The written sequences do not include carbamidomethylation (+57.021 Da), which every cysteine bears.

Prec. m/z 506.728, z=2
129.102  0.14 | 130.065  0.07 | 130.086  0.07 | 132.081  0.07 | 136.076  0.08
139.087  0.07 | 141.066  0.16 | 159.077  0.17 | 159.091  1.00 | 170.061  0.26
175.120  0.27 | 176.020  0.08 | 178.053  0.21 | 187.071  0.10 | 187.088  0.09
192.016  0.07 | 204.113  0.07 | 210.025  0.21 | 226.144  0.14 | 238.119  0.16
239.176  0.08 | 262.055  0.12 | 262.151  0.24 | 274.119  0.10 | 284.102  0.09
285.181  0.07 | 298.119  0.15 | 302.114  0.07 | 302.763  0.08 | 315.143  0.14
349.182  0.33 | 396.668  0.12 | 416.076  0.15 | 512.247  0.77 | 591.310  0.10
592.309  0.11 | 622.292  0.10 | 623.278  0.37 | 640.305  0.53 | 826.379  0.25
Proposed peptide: ADWQYSSR [firm]
Chemical formula: C44H61N13O15
Explained intensity: 61%
Cleavages seen: 6 of 7
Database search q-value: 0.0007
Source protein: Alpha/beta hydrolase domain-containing protein 17B (Abhd17b, Q7M759)
Residues: 54-61
What each peak is: 136.076 is imm. Y; 159.077 is a2; 159.091 is imm. W; 175.120 is y1; 187.071 is b2; 262.151 is y2; 274.119 is internal DW-CO; 302.114 is internal DW; 315.143 is internal WQ; 349.182 is y3; 512.247 is y4; 622.292 is y5-H2O; 623.278 is y5-NH3; 640.305 is y5; 826.379 is y6

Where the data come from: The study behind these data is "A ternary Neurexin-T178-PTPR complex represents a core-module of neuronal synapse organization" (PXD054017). The study's record names Mus musculus and Rattus norvegicus. The sample: genotype: T178B knockdown (shRNA); treatment: affinity purification with anti-PTPRS; method: Q Exactive HF-X, HCD top25. Protease for the digest: trypsin.